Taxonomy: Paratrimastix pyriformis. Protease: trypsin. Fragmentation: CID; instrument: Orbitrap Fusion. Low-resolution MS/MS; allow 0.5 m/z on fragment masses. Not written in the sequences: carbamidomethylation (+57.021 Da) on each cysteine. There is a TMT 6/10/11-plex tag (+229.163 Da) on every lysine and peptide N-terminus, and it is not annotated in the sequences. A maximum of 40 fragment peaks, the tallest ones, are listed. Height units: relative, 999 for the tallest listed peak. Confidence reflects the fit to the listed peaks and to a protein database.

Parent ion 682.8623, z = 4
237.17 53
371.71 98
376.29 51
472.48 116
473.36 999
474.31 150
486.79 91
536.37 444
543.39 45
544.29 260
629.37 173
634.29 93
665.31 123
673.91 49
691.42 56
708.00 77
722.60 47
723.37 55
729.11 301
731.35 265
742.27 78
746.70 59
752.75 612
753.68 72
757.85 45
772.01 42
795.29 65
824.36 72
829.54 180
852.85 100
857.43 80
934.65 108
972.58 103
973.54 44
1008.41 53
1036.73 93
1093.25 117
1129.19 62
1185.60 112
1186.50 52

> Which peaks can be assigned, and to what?
ion	m/z
y2++	237.17
b6++	371.71
y1+	376.29
y2+	473.36
y2+ iso1	474.31
b8++	486.79
b9++	536.37
y3+	544.29
b5+	629.37
y10++	634.29
y11++	708.00
b12-H2O++	722.60
b12++	731.35
b6+	742.27
y12++	772.01
b14++	824.36
y13++	829.54
b15++	852.85
b7+	857.43
b16++	934.65
b8+	972.58
b8+ iso1	973.54
b18++	1036.73
b19++	1093.25

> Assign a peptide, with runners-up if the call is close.
- ASAGLLDDVDQFDAGYFGIAPK, 0.99